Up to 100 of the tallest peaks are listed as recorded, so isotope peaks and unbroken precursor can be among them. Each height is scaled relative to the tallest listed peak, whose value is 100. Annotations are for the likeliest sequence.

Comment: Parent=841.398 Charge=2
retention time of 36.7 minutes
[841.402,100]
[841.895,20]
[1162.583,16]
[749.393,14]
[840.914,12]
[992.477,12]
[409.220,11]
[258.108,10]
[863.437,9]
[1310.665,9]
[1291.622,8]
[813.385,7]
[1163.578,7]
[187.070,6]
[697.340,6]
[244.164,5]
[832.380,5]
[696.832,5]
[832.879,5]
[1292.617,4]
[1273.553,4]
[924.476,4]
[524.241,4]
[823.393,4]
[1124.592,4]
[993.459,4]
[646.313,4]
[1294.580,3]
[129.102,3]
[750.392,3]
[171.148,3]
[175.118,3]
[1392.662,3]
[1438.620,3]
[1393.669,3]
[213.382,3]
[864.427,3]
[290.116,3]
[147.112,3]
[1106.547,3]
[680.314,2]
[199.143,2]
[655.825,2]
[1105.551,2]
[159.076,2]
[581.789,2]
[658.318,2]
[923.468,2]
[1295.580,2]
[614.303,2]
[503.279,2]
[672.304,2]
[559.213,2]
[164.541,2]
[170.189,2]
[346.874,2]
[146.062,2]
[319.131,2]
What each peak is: 175.118: y1 | 409.220: y3 | 524.241: y4 | 749.393: y6 | 863.437: y7 | 992.477: y8 | 1105.551: y9 | 1162.583: y10 | 581.789: y10^2+ | 1291.622: y11 | 646.313: y11^2+ | 1392.662: y12 | 696.832: y12^2+ | 159.076: b2 | 290.116: b3 | 1273.553: b12 | 559.213: b6-H2O | 672.304: b7-H2O | 832.380: precursor-H2O^2+ | 187.070: int. EG | 750.392: y6 M+1 | 832.879: precursor-H2O^2+ M+1 | 1106.547: y9 M+1 | 1163.578: y10 M+1 | 1292.617: y11 M+1 | 1393.669: y12 M+1
Peptide call: TGMTEGLENPKDYAR, 0.99
Mods: none | Formula: C70H112N20O26S | Calculated mass: 1680.7777 Da | Share of listed intensity explained: 38% | Bonds covered: 11 of 14 | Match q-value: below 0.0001 | Precursor neutral mass: 1680.781 Da | Order not fixed by the main ion series: T1-G2, P10-K11, Y13-A14

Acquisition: The biological source of the sample is Maribacter sp. MAR_2009_72. Sample details: strain: MAR_2009_72 (DSM 29384); material: cells; medium: HaHa_100V with 0.3 g/L casamino acids; treatment: galactose; dose: 2 g/L; time: harvest at OD600 0.25. The protease here was trypsin. Instrument used: Q Exactive HF. Fragmentation used: HCD.